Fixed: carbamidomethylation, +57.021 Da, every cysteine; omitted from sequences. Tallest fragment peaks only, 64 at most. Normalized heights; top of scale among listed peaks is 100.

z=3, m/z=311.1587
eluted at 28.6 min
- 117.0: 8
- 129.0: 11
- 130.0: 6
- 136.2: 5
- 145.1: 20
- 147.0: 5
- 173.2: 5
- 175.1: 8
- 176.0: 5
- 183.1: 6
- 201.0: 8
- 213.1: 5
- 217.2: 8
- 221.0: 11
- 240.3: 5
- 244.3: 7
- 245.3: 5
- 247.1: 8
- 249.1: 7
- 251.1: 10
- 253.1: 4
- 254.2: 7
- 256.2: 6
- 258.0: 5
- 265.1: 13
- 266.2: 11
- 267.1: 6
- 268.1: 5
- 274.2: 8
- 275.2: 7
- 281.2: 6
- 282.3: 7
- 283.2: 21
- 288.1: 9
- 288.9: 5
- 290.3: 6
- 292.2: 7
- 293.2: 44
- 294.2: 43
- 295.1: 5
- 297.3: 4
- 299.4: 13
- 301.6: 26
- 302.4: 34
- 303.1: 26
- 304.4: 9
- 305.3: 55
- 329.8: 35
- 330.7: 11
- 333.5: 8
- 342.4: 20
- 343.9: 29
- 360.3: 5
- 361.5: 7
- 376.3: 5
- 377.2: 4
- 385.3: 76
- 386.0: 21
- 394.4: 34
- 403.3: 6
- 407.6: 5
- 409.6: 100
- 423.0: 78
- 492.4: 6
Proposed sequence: SGEAFHVGK (99%)
Modified residues: none
Matched intensity: 24%
Cleavages seen: 4 of 8
Protein: Alpha-2-HS-glycoprotein (AHSG, P12763)
Taxon: Bos taurus
Observed mass: 930.454 Da
Termini: one end was not made by the enzyme
Peak identities: y4++ at 221.0, y6++ at 329.8, y7++ at 394.4, y8++ at 423.0, b2 at 145.1, b3 at 274.2, p-H2O+++ at 305.3

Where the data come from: Organism(s): Grouper iridovirus. Grouper kidney cells infected with GIV (MOI 0.1, 24 h); supernatant filtered through 0.1 µm, concentrated on 3 kDa centrifugal filters, trypsin digested; label-free LC-MS/MS on LTQ Orbitrap Velos. Conditions of this sample: strain: grouper kidney (GK) cell line; material: culture supernatant (secretome); treatment: Grouper iridovirus infection; dose: MOI 0.1; time: 24 hours post infection; extract: 0.1 µm filtered, 3 kDa concentrated supernatant proteins. Digestion: trypsin. Instrument: LTQ Orbitrap Velos; fragmentation: CID. MS2 resolution: low (0.5 m/z tolerance).